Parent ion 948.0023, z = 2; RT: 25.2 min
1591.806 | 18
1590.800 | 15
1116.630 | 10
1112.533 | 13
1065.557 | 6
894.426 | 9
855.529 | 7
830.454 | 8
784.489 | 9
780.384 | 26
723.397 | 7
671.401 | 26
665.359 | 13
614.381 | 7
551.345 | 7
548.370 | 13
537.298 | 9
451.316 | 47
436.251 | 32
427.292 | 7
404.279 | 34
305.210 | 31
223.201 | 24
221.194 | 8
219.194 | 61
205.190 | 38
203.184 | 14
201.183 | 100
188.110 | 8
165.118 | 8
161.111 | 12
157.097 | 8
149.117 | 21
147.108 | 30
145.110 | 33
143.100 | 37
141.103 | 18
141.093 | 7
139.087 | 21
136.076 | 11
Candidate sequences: {"[+304.2054]-VFGDNIDYSEK[+304.2054]": "very likely"}
Mods: an iTRAQ 8-plex tag on the N-terminus and an iTRAQ 8-plex tag on K11 | Chemical formula: C71[13C]14H131N19[15N]2O27 | Calculated mass: 1893.9934 Da | Mass error: -1.8 ppm | Matched intensity: 19% | Cleavages seen: 5 of 10 | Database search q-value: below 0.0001 | From protein: Sodium/potassium-transporting ATPase subunit beta (A0A3Q1HZ68) | Taxon: Acanthochromis polyacanthus | Measured neutral mass: 1893.990 Da | Order taken from the database: G3-D4, N5-D7, Y8-E10
Fragment annotation:
1591.806 | 18 n/a
1590.800 | 15 n/a
1116.630 | 10 n/a
1112.533 | 13 n/a
1065.557 | 6 b7
894.426 | 9 n/a
855.529 | 7 n/a
830.454 | 8 y4
784.489 | 9 n/a
780.384 | 26 n/a
723.397 | 7 b4
671.401 | 26 n/a
665.359 | 13 n/a
614.381 | 7 n/a
551.345 | 7 b2
548.370 | 13 n/a
537.298 | 9 n/a
451.316 | 47 y1
436.251 | 32 n/a
427.292 | 7 n/a
404.279 | 34 b1
305.210 | 31 intact tag
223.201 | 24 n/a
221.194 | 8 n/a
219.194 | 61 n/a
205.190 | 38 n/a
203.184 | 14 n/a
201.183 | 100 n/a
188.110 | 8 n/a
165.118 | 8 n/a
161.111 | 12 n/a
157.097 | 8 n/a
149.117 | 21 n/a
147.108 | 30 n/a
145.110 | 33 n/a
143.100 | 37 n/a
141.103 | 18 n/a
141.093 | 7 n/a
139.087 | 21 n/a
136.076 | 11 imm(Y)

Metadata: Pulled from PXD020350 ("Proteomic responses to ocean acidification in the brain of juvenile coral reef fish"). Taxon: Acanthochromis polyacanthus. Sample details: material: whole brain; time: juvenile, 5 weeks old; extract: protein, tryptic peptides, SCX fractionated; mixed channels: control and elevated CO2 (short-term, long-term, inter-generational) for sensitive and tolerant parental phenotypes. Digestion protease: trypsin. Spectra were acquired on Q Exactive HF.